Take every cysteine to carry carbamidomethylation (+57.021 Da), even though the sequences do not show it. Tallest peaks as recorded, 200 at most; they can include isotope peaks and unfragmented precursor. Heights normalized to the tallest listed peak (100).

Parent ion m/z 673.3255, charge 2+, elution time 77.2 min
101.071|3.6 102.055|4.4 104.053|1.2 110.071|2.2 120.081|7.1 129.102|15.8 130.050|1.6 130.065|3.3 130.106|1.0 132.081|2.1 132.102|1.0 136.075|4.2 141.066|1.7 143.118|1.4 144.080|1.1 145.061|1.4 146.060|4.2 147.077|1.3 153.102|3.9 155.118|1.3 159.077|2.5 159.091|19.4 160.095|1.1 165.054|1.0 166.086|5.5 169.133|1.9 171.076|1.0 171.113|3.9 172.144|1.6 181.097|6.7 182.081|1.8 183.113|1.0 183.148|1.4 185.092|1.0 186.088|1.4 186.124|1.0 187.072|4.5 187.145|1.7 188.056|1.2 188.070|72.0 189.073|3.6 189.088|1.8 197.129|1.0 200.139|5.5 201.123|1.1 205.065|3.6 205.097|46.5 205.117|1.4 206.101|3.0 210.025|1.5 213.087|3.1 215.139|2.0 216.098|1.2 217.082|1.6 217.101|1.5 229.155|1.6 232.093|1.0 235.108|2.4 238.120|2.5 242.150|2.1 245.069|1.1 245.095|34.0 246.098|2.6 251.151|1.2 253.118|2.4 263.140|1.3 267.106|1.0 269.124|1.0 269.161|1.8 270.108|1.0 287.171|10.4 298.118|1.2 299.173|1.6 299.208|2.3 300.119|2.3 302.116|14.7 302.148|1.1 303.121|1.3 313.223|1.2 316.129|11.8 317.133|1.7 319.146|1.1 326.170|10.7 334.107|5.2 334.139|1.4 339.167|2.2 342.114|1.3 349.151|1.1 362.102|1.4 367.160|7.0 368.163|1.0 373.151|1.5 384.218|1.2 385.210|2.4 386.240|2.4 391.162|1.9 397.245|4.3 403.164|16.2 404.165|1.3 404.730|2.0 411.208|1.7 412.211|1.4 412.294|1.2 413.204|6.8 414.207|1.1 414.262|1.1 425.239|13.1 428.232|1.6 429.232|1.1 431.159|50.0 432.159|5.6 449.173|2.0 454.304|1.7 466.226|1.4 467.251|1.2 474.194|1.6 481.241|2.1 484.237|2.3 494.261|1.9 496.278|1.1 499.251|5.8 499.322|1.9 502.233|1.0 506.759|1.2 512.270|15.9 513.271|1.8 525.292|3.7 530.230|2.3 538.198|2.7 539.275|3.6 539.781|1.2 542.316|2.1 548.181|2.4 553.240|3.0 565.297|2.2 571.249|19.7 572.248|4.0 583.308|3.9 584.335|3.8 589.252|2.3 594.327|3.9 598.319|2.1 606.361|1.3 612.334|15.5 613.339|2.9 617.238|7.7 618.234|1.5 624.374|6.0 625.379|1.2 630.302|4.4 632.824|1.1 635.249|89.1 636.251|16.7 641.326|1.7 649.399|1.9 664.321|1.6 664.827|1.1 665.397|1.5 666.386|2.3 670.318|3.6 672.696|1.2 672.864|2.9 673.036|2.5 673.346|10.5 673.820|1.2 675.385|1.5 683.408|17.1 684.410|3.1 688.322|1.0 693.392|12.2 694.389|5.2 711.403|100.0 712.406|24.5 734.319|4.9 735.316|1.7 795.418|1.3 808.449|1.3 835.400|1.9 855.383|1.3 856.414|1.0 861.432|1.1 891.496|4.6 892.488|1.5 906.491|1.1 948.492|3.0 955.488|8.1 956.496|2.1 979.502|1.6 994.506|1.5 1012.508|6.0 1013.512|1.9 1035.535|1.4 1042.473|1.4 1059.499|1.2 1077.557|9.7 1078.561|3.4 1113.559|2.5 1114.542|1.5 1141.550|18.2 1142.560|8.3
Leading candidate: KASPDLVPM[Oxidation]GEW
How sure: very high
PTMs: oxidation on M9; Formula: C60H92N14O19S; Theoretical neutral mass: 1344.6384 Da; Precursor error: -1.4 ppm; Cleavages seen: 9 of 11; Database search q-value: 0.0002; Organism: Homo sapiens; Measured neutral mass: 1344.636 Da; Residues whose order the peaks leave open: K1-A2, P4-D5
Identified fragments: 102.055 (imm. E); 104.053 (imm. M); 141.066 (internal-AS-H2O); 159.077 (internal-AS); 159.091 (imm. W); 160.095 (imm. W isotope); 169.133 (internal-VP-CO); 172.144 (a2+); 183.113 (b2-NH3+); 185.092 (internal-SP); 187.072 (internal-GE); 197.129 (internal-VP); 200.139 (b2+); 205.065 (internal-M[Oxidation]G); 205.097 (y1+); 206.101 (y1+ isotope); 213.087 (internal-PD); 217.101 (internal-PM[Oxidation]-CO); 245.095 (internal-PM[Oxidation]); 246.098 (internal-PM[Oxidation] isotope); 269.161 (b3-H2O+); 287.171 (b3+); 300.119 (internal-SPD); 302.116 (internal-PM[Oxidation]G); 303.121 (internal-PM[Oxidation]G isotope); 316.129 (y2-H2O+); 317.133 (y2-H2O+ isotope); 326.170 (internal-PDL); 334.107 (internal-M[Oxidation]GE); 334.139 (y2+); 373.151 (y3-H2O+); 391.162 (y3+); 404.730 (b8++); 413.204 (internal-SPDL); 414.207 (internal-SPDL isotope); 425.239 (internal-PDLV); 431.159 (internal-PM[Oxidation]GE); 432.159 (internal-PM[Oxidation]GE isotope); 474.194 (y4-CH4SO+); 481.241 (b5-H2O+); 499.251 (b5+); 506.759 (b10++); 538.198 (y4+); 571.249 (y5-CH4SO+); 572.248 (y5-CH4SO+ isotope); 594.327 (b6-H2O+); 612.334 (b6+); 613.339 (b6+ isotope); 617.238 (y5-H2O+); 635.249 (y5+); 636.251 (y5+ isotope); 641.326 (p-CH4SO++); 664.321 (p-H2O++); 664.827 (p-H2O++ isotope); 670.318 (y6-CH4SO+); 683.408 (a7+); 684.410 (a7+ isotope); 693.392 (b7-H2O+); 694.389 (b7-H2O+ isotope); 711.403 (b7+); 712.406 (b7+ isotope); 734.319 (y6+); 735.316 (y6+ isotope); 808.449 (b8+); 891.496 (b9-CH4SO+); 955.488 (b9+); 956.496 (b9+ isotope); 994.506 (b10-H2O+); 1012.508 (b10+); 1013.512 (b10+ isotope); 1077.557 (b11-CH4SO+); 1078.561 (b11-CH4SO+ isotope); 1113.559 (a11+); 1141.550 (b11+); 1142.560 (b11+ isotope)

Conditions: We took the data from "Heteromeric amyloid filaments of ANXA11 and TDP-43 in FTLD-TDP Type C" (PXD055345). Biological source: Homo sapiens. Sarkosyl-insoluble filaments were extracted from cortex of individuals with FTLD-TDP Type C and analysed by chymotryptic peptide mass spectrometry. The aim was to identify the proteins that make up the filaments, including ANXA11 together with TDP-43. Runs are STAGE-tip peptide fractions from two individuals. Experimental condition: material: prefrontal cortex, sarkosyl-insoluble filament extract; clinical group: FTLD-TDP type C; extract: sarkosyl-insoluble, chymotrypsin digest; fraction: 2. The proteins underwent chymotrypsin digestion. Tandem mass spectra were obtained on Q Exactive Plus by means of HCD fragmentation.